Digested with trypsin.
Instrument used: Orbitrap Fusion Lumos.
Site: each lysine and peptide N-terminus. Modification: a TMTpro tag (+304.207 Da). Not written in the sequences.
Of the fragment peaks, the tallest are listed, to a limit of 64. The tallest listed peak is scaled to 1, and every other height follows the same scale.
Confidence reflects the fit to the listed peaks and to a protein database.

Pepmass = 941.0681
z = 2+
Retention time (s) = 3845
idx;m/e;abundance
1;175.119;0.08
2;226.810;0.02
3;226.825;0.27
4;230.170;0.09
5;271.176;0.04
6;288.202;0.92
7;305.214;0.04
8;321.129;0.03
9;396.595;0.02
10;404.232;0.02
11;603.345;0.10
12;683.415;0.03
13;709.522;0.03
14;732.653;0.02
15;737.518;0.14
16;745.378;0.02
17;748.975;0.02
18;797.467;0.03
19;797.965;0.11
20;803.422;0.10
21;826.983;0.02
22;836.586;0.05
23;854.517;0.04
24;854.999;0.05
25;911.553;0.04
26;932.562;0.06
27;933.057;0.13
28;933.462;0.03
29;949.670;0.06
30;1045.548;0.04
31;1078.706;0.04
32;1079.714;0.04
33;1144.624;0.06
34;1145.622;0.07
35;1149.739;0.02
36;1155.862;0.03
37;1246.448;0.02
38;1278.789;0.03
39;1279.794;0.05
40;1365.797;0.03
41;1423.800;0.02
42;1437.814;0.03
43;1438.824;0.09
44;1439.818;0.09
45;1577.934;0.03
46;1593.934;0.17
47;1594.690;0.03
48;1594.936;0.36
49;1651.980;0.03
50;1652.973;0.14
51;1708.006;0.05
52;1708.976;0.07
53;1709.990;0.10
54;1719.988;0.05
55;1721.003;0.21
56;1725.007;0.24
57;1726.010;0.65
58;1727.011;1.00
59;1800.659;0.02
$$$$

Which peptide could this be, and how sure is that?
#1 KVIEAESLDLR (0.99)

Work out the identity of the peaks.
* 288.202 = y2
* 1593.934 = b9
* 737.518 = b1
* 803.422 = y7
* 603.345 = y5
* 175.119 = y1
* 1145.622 = y10 M+1
* 949.670 = b3
* 1144.624 = y10
* 932.562 = precursor-NH3^2+
* 836.586 = b2
* 1079.714 = b4 M+1
* 1078.706 = b4
* 1045.548 = y9
* 271.176 = y2-NH3
* 305.214 = intact tag
* 797.467 = b9^2+
* 683.415 = b7^2+
* 1278.789 = b6
* 709.522 = a1
* 1365.797 = b7
* 1149.739 = b5

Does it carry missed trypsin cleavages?
1; cleavage was missed after K1.

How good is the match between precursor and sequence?
Expected m/z 941.0687; deviation -0.6 ppm.